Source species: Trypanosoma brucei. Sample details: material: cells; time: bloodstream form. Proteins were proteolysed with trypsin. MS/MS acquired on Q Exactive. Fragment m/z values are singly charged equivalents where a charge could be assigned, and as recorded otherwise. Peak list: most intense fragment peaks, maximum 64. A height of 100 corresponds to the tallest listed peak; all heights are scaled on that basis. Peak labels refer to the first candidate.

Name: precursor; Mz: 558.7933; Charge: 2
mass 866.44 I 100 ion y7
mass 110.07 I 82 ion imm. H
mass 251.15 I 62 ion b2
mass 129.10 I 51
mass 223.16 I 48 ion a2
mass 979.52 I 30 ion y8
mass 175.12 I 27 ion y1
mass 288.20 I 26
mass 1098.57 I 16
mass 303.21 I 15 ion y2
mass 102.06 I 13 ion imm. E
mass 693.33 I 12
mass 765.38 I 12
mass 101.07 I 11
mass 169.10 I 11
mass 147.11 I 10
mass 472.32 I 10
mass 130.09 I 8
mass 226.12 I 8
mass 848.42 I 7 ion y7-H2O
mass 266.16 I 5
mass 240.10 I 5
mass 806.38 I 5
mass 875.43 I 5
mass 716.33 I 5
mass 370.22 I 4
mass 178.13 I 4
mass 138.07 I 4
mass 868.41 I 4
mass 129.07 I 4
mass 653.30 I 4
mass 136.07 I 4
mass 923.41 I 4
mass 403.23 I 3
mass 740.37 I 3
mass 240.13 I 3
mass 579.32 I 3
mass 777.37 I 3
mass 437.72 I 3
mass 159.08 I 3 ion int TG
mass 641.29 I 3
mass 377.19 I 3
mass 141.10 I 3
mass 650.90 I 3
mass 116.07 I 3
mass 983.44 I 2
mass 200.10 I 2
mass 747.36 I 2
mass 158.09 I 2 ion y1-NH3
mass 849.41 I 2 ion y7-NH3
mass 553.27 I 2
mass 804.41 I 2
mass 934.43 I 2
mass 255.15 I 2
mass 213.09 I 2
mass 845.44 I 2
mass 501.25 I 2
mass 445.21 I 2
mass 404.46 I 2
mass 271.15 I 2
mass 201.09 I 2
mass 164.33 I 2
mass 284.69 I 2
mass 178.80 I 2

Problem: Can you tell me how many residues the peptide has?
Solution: Number of residues: 9.

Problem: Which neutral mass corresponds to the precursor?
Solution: Result 1115.572 Da; calc: (m/z − 1.00728) × 2.

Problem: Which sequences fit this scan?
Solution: HLTGEFEKR
Confidence: 99%

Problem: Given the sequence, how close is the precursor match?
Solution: By calculation the m/z is 558.7935, which means an error of -0.3 ppm.